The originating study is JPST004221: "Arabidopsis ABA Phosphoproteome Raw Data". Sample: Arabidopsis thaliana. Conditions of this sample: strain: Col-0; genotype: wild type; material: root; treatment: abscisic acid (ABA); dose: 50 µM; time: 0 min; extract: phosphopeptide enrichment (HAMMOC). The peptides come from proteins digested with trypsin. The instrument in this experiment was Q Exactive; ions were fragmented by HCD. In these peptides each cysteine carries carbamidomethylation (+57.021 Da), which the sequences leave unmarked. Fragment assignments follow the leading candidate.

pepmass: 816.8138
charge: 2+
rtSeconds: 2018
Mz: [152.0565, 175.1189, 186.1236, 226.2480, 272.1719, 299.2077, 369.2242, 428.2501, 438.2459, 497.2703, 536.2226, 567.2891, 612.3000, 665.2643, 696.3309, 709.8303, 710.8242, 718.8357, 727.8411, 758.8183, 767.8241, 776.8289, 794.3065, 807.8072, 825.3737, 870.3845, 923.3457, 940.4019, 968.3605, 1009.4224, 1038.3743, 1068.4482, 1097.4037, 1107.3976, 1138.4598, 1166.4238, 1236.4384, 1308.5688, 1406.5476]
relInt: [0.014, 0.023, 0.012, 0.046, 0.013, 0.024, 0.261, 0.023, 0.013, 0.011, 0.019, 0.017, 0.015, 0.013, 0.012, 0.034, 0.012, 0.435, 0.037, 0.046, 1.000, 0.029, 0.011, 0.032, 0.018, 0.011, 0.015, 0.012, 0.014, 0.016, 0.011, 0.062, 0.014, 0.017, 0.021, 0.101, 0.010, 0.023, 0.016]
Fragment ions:
175.1189,y1
272.1719,y2
369.2242,y3
536.2226,y4
665.2643,y5
794.3065,y6
923.3457,y7
1038.3743,y8
186.1236,b2
299.2077,b3
428.2501,b4
968.3605,b8
1097.4037,b9
438.2459,y4-H3PO4
567.2891,y5-H3PO4
696.3309,y6-H3PO4
825.3737,y7-H3PO4
940.4019,y8-H3PO4
1107.3976,y9-H3PO4
1236.4384,y10-H3PO4
1406.5476,y12-H3PO4
497.2703,b5-H3PO4
612.3000,b6-H3PO4
870.3845,b8-H3PO4
1166.4238,b10-H3PO4
767.8241,precursor-H3PO4 2+
807.8072,precursor-H2O 2+
Leading candidate: KGIES[+79.9663]DEEES[+79.9663]PPR 99%
Formula: C60H99N17O32P2; Monoisotopic mass: 1631.6117 Da; Explained intensity: 69%; Neutral mass: 1631.613 Da; Residues the ladder does not order: K1-G2